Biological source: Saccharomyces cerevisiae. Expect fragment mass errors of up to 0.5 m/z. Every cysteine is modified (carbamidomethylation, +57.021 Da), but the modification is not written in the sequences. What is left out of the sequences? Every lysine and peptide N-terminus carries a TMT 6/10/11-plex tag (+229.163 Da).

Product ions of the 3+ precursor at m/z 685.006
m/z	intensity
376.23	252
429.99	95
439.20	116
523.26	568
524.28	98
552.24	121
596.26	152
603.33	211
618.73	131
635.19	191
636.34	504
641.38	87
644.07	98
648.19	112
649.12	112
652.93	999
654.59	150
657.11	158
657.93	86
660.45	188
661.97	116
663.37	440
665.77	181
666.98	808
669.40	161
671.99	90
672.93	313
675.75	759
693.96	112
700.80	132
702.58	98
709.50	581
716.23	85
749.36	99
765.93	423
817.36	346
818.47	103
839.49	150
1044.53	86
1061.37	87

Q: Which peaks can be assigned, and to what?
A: 376.23 = y1; 523.26 = y2; 524.28 = y2 iso1; 618.73 = y8++; 636.34 = y3; 652.93 = b9++; 675.75 = y9++; 709.50 = b10++; 749.36 = y4; 765.93 = b11++; 817.36 = b5; 818.47 = b5 iso1; 839.49 = b12++; 1061.37 = b7

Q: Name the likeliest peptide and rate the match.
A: DEDDLDENELLM(ox)K, 0.99

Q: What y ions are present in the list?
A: y1, y2, y3, y4, y8 and y9.

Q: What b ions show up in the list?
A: b5, b7, b9, b10, b11 and b12.

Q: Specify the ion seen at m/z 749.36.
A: You are looking at y4 at m/z 749.36, which corresponds to the last 4 residues (LLMK), charge 1+.